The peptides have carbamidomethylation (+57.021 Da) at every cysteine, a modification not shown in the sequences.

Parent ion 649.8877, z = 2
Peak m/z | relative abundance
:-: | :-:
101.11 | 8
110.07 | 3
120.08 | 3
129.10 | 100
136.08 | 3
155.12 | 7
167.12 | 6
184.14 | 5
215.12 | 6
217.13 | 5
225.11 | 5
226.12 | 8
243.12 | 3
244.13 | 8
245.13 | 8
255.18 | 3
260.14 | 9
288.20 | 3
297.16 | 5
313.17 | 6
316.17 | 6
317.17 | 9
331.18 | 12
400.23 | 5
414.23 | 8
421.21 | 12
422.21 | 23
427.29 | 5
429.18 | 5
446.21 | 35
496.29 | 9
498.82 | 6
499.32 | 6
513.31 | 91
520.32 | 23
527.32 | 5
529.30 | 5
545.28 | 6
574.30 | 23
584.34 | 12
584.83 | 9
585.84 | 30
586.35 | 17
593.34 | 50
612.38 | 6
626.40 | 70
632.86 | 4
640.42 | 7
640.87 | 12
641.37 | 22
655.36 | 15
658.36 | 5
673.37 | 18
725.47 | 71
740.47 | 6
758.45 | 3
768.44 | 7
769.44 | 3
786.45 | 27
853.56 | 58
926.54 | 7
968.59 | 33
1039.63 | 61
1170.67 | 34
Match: KMADKVLPQRI, probability 0.99
Precursor error: +5.2 ppm | Matched intensity: 67% | Source protein: SWI/SNF-related matrix-associated actin-dependent regulator of chromatin subfamily D member 2 (SMARCD2, Q92925) | Position in protein: 139-149 | Protein's organism: Homo sapiens | Observed mass: 1297.761 Da | Residues the ladder does not order: P8-Q9
Annotated peaks: 288.20: y(2), 513.31: y(4), 626.40: y(5), 725.47: y(6), 853.56: y(7), 427.29: y(7)^2, 968.59: y(8), 1039.63: y(9), 520.32: y(9)^2, 1170.67: y(10), 585.84: y(10)^2, 260.14: b(2), 331.18: b(3), 446.21: b(4), 574.30: b(5), 673.37: b(6), 786.45: b(7), 584.34: b(10)^2, 496.29: y(4)-NH3, 243.12: b(2)-NH3, 313.17: b(3)-H2O, 429.18: b(4)-NH3, 655.36: b(6)-H2O, 768.44: b(7)-H2O, 769.44: b(7)-NH3, 101.11: a(1), 758.45: a(7), 640.87: prec-H2O^2, 641.37: prec-NH3^2, 226.12: int PQ, 244.13: int DK, 414.23: int ADKV

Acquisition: Organism(s): Homo sapiens. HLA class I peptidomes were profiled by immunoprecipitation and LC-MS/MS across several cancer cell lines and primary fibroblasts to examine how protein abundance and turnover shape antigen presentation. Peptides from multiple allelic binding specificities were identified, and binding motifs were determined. The fragments were produced by HCD.